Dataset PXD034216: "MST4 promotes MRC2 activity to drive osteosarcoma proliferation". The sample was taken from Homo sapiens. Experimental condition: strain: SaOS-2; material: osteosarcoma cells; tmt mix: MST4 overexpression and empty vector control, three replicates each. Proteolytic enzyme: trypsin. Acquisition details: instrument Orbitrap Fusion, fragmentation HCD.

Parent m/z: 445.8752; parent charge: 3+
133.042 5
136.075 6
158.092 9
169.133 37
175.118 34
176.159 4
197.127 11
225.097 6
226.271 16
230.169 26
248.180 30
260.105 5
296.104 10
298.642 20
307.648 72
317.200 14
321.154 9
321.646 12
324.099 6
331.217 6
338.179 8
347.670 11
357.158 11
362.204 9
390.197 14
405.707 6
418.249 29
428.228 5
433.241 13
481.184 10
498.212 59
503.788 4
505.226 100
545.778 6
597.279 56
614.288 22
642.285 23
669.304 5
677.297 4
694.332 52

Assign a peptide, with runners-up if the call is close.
{"[+229.1629]-C[+57.0215]DHPVC[+57.0215]YR": "high"}

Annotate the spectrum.
C(cam) immonium at 133.04, Y immonium at 136.08, y1-NH3+ at 158.09, PV-CO internal at 169.13, y1+ at 175.12, PV internal at 197.13, whole tag at 230.17, VC[+57.0215] internal at 260.11, C[+57.0215]Y-CO internal at 296.10, y2-NH3+ at 321.15, b3++ at 321.65, C[+57.0215]Y internal at 324.10, y2+ at 338.18, y5++ at 347.67, PVC[+57.0215] internal at 357.16, a1+ at 362.20, b1+ at 390.20, y3-NH3+ at 481.18, y3+ at 498.21, b2+ at 505.23, y4+ at 597.28, a3+ at 614.29, b3+ at 642.29, y5+ at 694.33

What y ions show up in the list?
y1, y2, y3, y4 and y5.

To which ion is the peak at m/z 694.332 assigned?
The peak at m/z 694.332 is assigned to y5+, which represents the last 5 residues (PVCYR), charge 1+.